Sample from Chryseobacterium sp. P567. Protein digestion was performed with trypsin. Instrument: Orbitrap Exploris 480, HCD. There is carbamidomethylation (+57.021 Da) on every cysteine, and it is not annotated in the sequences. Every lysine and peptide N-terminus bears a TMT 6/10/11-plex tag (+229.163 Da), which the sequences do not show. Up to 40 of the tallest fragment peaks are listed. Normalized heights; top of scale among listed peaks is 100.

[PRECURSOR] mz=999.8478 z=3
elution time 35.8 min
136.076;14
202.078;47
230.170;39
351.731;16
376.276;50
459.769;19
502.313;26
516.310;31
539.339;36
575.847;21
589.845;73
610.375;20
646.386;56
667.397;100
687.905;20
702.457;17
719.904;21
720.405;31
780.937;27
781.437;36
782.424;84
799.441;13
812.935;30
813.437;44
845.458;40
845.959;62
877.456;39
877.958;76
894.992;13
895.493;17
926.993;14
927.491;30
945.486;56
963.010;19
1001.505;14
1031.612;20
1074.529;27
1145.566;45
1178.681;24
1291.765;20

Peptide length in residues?
Residues: 20.

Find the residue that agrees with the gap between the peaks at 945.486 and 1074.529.
The spacing of 129.043 matches glutamate (E), whose residue mass is 129.043.

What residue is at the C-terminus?
It is lysine (K).

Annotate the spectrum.
376.28  y1 +K
539.34  y2 +Y
610.38  y3 +A
667.40  y4 +G
782.42  y5 +N[Deamidated]
945.49  y6 +Y
1074.53  y7 +E
1145.57  y8 +A
702.46  b2 +KD
351.73  b2^2
459.77  b4^2 +ES
1031.61  b5 +I
516.31  b5^2
719.90  b8^2 +YLM
812.94  b10^2 +GE
877.46  b11^2 +E
926.99  b12^2 +V
136.08  Imm-Y
230.17  cleaved tag
720.41  b8^2+i
813.44  b10^2+i
877.96  b11^2+i
927.49  b12^2+i

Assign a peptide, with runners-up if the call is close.
KDESIYLMGEEVAEYN[Deamidated]GAYK
Reliability: very high
Not ruled out: none